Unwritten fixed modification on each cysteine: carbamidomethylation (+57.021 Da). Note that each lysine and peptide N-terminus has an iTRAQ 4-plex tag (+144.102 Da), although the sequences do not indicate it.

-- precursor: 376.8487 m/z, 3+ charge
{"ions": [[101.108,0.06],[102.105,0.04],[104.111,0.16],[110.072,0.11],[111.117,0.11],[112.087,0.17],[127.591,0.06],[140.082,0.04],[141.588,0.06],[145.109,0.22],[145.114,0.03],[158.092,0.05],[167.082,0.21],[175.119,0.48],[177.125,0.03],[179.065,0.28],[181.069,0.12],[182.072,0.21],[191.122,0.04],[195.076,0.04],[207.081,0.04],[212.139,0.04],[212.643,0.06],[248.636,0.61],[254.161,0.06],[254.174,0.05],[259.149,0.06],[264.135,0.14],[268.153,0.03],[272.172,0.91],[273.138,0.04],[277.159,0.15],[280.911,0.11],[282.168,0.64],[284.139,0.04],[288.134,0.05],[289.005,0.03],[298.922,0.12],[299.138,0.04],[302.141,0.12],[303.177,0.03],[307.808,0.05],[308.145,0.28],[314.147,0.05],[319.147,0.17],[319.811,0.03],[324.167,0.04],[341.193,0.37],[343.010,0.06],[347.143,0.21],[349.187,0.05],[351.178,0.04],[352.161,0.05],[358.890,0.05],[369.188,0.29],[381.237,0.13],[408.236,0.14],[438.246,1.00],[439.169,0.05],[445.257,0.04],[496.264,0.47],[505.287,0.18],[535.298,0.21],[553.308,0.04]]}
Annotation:
110.072,imm. H
112.087,imm. R-NH3
141.588,b1^2
145.109,tag ion
158.092,y1-NH3
175.119,y1
191.122,b2^2
248.636,b3^2
254.161,y2-H2O
254.174,a1
268.153,y5-H3PO4^2
272.172,y2
282.168,b1
341.193,y3-H3PO4
381.237,b2
438.246,y4-H3PO4
439.169,y3
496.264,b3
535.298,y5-H3PO4
Suggested sequence: HVDPPS[Phospho]PR
Estimated probability: 99%
Next best: none
Formula: C43[13C]3H74N14[15N]O16P
Monoisotopic mass: 1127.5247 Da
Precursor error: -0.3 ppm
Matched intensity: 57%
Bond coverage: 6 of 7
Protein: Spermatogenesis-associated protein 6 (Spata6, Q3U6K5)
Measured neutral mass: 1127.524 Da
Order not fixed by the main ion series: none

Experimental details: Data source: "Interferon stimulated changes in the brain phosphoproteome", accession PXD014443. Sample source (organism): Mus musculus. The sample: material: primary astrocytes; extract: singly phosphorylated peptides; fraction: 2. Proteolysis: trypsin. MS/MS acquired on Q Exactive.